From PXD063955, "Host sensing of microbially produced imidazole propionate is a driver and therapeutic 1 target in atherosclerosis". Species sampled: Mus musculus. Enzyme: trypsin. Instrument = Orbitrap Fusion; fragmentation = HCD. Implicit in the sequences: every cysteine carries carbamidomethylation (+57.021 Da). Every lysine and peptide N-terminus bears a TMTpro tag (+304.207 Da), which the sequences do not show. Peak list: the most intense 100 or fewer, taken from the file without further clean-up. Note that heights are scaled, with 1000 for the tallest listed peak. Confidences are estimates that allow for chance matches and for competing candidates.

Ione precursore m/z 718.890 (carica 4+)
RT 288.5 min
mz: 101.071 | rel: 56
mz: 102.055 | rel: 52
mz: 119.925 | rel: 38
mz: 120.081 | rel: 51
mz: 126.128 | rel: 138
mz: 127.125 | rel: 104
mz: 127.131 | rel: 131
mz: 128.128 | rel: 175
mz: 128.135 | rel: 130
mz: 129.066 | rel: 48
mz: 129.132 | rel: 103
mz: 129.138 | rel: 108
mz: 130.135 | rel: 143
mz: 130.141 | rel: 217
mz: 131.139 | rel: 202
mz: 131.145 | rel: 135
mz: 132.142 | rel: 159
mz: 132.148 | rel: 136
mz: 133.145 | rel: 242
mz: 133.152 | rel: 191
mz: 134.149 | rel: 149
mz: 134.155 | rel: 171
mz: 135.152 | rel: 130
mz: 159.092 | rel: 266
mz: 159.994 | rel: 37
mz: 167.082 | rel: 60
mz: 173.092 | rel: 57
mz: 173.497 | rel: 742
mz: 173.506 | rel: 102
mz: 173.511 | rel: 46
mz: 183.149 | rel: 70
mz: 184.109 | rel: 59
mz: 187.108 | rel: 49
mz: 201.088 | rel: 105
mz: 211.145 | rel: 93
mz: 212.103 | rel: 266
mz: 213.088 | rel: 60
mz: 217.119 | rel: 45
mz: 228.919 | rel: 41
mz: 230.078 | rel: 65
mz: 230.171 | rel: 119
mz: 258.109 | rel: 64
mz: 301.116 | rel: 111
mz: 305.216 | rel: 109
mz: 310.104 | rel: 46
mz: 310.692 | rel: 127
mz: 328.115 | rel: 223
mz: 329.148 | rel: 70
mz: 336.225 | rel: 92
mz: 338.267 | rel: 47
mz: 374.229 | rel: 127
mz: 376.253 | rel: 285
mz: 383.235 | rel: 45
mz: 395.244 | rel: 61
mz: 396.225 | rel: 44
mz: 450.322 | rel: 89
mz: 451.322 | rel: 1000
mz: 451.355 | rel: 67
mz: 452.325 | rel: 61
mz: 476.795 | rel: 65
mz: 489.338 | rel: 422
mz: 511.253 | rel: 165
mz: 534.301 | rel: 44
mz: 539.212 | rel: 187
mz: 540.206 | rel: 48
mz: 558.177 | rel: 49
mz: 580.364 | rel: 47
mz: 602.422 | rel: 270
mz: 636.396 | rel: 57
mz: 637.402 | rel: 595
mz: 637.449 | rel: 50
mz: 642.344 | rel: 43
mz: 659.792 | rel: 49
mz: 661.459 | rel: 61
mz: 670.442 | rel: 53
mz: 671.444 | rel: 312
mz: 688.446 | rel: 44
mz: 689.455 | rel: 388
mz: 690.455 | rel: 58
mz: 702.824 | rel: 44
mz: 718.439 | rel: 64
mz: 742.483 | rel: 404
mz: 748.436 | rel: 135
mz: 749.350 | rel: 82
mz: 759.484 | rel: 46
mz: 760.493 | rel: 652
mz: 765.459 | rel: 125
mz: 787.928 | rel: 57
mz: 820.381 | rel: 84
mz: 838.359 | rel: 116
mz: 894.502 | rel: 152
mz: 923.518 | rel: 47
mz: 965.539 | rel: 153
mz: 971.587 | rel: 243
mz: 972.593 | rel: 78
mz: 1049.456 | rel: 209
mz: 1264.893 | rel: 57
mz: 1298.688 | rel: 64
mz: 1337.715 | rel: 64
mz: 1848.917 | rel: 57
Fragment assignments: 451.322 y1 +K, 637.402 y2 +W, 765.459 y3 +Q, 383.235 y3²⁺, 894.502 y4 +E, 965.539 y5 +A, 787.928 y11²⁺, 376.253 b1 +A, 489.338 b2 +L, 602.422 b3 +L, 689.455 b4 +S, 760.493 b5 +A, 971.587 b7 +PN, 1298.688 b10 +PDD, 310.692 y2-NH3²⁺, 748.436 y3-NH3, 671.444 b4-H2O, 742.483 b5-H2O, 661.459 a4, 173.092 AE-CO internal, 183.149 PL-CO internal, 184.109 PN-CO internal, 201.088 AE internal, 211.145 PL internal, 212.103 PN internal, 213.088 PD internal, 230.078 ND internal, 258.109 EQ internal, 301.116 AND internal, 328.115 PDD internal, 329.148 NDV internal, 396.225 PLAN internal, 511.253 PLAND internal, 539.212 PNPDD internal, 101.071 imm. Q, 102.055 imm. E, 159.092 imm. W, 305.216 intact tag, 126.128 reporter ion, 127.125 reporter ion, 127.131 reporter ion, 128.128 reporter ion, 128.135 reporter ion, 129.132 reporter ion, 129.138 reporter ion, 130.135 reporter ion, 130.141 reporter ion, 131.139 reporter ion, 131.145 reporter ion, 132.142 reporter ion, 132.148 reporter ion, 133.145 reporter ion, 133.152 reporter ion, 134.149 reporter ion, 134.155 reporter ion, 135.152 reporter ion, 452.325 y1 isotope, 690.455 b4 isotope, 972.593 b7 isotope
Ranking:
1. ALLSAPNPDDPLANDVAEQWK, very high
Modified residues: only the fixed ones | Elemental formula: C116[13C]14H204N28[15N]4O40 | Monoisotopic mass: 2871.5264 Da | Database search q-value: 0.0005 | Taxon: Mus musculus | Neutral mass: 2871.531 Da | Peptide ends: one end was not made by the enzyme | Residues whose order the peaks leave open: P6-N7, P8-D10, P11-V16